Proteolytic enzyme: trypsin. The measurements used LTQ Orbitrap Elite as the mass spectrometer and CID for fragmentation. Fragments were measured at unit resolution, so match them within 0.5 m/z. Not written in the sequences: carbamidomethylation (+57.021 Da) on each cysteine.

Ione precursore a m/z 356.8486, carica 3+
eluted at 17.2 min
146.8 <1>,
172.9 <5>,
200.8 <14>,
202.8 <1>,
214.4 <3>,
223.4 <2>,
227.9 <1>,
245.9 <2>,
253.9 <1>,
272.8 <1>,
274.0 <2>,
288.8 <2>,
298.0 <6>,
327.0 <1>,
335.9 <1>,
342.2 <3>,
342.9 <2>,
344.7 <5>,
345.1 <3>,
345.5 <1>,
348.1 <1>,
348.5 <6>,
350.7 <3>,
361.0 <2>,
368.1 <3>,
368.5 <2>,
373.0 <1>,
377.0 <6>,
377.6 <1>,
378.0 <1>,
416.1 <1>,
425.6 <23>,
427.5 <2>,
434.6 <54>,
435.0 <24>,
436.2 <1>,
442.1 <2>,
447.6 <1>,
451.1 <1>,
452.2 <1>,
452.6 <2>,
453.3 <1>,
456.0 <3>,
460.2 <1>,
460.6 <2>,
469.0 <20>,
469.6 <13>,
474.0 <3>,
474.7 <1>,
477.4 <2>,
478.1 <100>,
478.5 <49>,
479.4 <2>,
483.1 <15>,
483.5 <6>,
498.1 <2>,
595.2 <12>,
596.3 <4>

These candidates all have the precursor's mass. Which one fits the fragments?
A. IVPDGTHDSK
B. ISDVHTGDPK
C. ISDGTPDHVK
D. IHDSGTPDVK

The peptide is ISDGTPDHVK (C). In terms of matched b and y ions, the counts are 4 for A, 7 for B, 12 for C and 5 for D.

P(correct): 99%
Marked peaks: {"y9(2+)": 478.1, "y8(2+)": 434.6, "y8-H2O(2+)": 425.6, "y9-H2O(2+)": 469.0, "b2": 200.8, "y5": 595.2, "y6(2+)": 348.5, "y7(2+)": 377.0, "a2": 172.9, "y5+i": 596.3, "b5": 474.0}